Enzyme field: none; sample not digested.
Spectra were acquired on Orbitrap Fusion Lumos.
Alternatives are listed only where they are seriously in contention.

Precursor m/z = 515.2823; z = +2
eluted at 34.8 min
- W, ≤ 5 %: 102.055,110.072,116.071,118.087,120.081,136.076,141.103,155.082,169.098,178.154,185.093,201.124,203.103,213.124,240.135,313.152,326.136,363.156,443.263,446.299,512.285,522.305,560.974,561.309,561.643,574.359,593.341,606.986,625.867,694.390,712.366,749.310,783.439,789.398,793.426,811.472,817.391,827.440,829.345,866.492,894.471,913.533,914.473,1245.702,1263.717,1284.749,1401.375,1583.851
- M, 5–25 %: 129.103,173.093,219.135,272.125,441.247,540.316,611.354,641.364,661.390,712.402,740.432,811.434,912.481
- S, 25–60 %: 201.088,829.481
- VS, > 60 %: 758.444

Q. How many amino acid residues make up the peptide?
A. The peptide is 10 residues long.

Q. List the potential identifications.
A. {"AEAPSQKVTV": 0.99}

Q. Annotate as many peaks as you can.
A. 102.055 imm E, 118.087 y1+, 141.103 internal AP-CO, 169.098 internal AP, 173.093 a2+, 185.093 internal PS, 201.088 b2+, 201.124 y2-H2O+, 219.135 y2+, 272.125 b3+, 313.152 internal PSQ, 441.247 internal PSQK, 443.263 internal SQKV, 446.299 y4+, 540.316 internal PSQKV, 574.359 y5+, 641.364 internal PSQKVT, 661.390 y6+, 712.366 b7+, 740.432 y7-H2O+, 758.444 y7+, 783.439 a8+, 793.426 b8-H2O+, 811.434 b8+, 811.472 y8-H2O+, 829.481 y8+, 894.471 b9-H2O+, 912.481 b9+

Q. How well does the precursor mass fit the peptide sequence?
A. Theoretical m/z = 515.2824, thus error = -0.2 ppm.